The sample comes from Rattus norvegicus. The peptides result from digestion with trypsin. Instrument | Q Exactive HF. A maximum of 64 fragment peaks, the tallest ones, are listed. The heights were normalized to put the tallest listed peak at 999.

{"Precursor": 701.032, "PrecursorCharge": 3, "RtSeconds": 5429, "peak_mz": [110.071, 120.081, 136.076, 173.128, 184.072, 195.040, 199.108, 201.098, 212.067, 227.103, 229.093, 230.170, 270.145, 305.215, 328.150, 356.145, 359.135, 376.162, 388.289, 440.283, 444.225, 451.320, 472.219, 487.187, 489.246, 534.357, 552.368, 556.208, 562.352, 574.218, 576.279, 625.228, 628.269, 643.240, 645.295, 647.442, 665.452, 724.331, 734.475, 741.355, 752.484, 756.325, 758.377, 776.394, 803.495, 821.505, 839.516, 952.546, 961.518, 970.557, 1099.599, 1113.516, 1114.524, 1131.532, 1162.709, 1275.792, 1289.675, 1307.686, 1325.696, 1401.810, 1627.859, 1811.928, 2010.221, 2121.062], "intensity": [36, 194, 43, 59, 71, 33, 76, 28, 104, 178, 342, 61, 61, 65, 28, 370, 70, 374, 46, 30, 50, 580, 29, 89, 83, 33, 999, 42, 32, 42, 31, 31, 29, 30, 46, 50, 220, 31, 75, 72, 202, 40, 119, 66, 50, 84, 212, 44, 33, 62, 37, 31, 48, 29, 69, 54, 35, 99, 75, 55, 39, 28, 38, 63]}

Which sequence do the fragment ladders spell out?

The precursor has m/z 701.032 and charge 3+, which gives a neutral mass of 2100.074 Da.

Series: y; read from: C-terminus; start: water plus a proton (19.018):
y1 451.320: +432.302 = K(+304.21)
y2 552.368: +101.048 = T
y3 665.452: +113.084 = L/I
y4 752.484: +87.032 = S
y5 839.516: +87.032 = S
y6 970.557: +131.041 = M
y7 1099.599: +129.042 = E
y9 1325.696: +226.097 = possibly E + P
From the last y ion to the whole peptide (MH+): 775.39 = a gap (residues unknown)

b series, N-terminal residue first, counted from a proton (1.007):
b2 229.093: +228.086 = possibly M + P, or N + N
b3 376.162: +147.069 = F
b4 489.246: +113.084 = L/I
b5 576.279: +87.033 = S
b7 776.394: +200.115 = possibly L/I + S, or T + V
b? 1131.532: +355.138 = a gap (residues unknown)

These steps get as far as (228.086 Da)FLS(200.115 Da)(226.097 Da)EMSSLTK(tmtpro), leaving the gaps open. L stands for leucine or isoleucine, which have the same mass.

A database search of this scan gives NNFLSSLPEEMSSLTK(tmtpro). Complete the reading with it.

NN weighs 228.086, for the gap of 228.086.
SL weighs 200.116, for the gap of 200.115.
PE weighs 226.095, for the gap of 226.097.
The whole peptide comes to 2100.073 Da, against 2100.074 measured.

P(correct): 99%
Fragment ions:
mz,ion
120.081,imm F
199.108,PE-CO internal
201.098,a2
212.067,b2-NH3
227.103,PE internal
229.093,b2
305.215,cleaved tag
356.145,PEE internal
359.135,b3-NH3
376.162,b3
451.320,y1
472.219,b4-NH3
487.187,PEEM internal
489.246,b4
534.357,y2-H2O
552.368,y2
574.218,PEEMS internal
576.279,b5
645.295,b6-H2O
647.442,y3-H2O
665.452,y3
734.475,y4-H2O
752.484,y4
758.377,b7-H2O
776.394,b7
821.505,y5-H2O
839.516,y5
952.546,y6-H2O
970.557,y6
1099.599,y7
1113.516,b10-H2O
1131.532,b10
1307.686,y9-H2O
1325.696,y9